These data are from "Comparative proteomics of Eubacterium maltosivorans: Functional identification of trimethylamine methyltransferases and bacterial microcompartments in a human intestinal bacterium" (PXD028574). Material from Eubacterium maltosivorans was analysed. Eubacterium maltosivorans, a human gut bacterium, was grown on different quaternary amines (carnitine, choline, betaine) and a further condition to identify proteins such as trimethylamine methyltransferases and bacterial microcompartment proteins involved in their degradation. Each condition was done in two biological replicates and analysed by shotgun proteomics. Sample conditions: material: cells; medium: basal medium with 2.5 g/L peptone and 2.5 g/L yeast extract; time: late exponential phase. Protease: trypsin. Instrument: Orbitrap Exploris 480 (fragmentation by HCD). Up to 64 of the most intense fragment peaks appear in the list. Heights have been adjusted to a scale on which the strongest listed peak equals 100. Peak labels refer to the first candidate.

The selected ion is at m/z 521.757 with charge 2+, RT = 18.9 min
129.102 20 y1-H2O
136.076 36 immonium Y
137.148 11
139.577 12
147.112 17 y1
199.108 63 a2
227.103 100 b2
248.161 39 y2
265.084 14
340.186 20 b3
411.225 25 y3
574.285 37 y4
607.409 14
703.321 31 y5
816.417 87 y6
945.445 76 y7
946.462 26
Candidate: PEIEYYTK (prob. 0.99)
PTMs: none
Formula: C49H71N9O16
Intensity explained: 88%
Bonds covered: 7 of 7
From protein: Threonine--tRNA ligase (thrS, A0A4P9C758)
Cleavage: one end was not made by the enzyme
Order not shown by the fragments: none